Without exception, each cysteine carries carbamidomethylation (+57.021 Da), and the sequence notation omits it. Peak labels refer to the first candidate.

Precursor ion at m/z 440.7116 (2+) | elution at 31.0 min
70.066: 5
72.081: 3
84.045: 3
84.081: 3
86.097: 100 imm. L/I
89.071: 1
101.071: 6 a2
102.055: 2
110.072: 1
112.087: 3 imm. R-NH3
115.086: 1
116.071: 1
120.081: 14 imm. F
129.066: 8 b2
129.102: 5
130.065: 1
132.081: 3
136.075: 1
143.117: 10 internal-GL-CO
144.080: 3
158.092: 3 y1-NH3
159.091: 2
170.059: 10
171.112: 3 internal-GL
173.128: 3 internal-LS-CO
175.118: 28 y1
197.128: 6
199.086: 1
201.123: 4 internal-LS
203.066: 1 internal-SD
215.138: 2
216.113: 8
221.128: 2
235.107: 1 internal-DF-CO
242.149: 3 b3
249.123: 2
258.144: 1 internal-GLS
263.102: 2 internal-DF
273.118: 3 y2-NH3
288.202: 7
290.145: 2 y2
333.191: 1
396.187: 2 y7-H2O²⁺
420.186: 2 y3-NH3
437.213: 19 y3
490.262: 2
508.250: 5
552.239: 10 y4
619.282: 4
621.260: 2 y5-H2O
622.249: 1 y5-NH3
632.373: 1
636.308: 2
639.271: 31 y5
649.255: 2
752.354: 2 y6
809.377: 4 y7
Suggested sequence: AGLSDFDR (prob. 99%)
Mods: none | Calculated monoisotopic mass: 879.4086 Da | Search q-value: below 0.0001 | Protein match: Large ribosomal subunit protein eL14 domain-containing protein (PTTT1_LOCUS45614, A0A8J9SEM6) | Species: Phaeodactylum tricornutum | Observed mass: 879.409 Da

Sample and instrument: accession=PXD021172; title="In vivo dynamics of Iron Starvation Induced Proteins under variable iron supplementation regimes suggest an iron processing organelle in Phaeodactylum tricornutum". Sample organism: Phaeodactylum tricornutum. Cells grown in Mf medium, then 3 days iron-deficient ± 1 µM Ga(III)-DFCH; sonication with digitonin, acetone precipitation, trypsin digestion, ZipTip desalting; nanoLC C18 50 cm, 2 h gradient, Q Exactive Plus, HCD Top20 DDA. Sample details: material: cells. Cleavage enzyme: trypsin. These spectra were measured on Q Exactive Plus.